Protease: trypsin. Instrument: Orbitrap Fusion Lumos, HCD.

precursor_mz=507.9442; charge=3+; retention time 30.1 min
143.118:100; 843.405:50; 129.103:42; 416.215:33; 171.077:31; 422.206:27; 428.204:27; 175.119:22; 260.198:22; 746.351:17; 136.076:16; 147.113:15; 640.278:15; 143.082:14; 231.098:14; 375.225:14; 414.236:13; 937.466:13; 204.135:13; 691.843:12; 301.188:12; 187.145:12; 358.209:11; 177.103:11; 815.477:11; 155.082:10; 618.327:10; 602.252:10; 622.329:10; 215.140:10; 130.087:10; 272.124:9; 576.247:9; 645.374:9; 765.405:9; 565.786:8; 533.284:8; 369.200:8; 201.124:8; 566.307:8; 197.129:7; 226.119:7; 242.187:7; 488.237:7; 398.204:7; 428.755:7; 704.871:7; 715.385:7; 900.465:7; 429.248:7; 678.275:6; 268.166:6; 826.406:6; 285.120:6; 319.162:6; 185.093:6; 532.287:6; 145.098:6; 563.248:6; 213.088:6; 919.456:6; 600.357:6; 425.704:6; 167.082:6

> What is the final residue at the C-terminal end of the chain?
Lysine (K).

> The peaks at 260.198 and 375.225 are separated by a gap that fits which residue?
Here the gap is 115.027, a match for asparagine (N) with deamidation with its residue mass of 115.027.

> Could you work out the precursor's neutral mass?
It comes to 1520.811 Da, via (m/z − 1.00728) × 3.

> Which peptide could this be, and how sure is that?
- ITEIKDGDFKN(deam)LK: 0.99

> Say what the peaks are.
129.103 y1-18 | 130.087 y1-17 | 147.113 y1 | 187.145 a2 | 197.129 b2-18 | 215.140 b2 | 242.187 y2-18 | 260.198 y2 | 375.225 y3 | 533.284 y9^2 | 565.786 b10-17^2 | 704.871 y12^2 | 919.456 y8-18 | 937.466 y8

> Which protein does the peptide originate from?
Decorin (DCN, P07585), residues 93 to 105.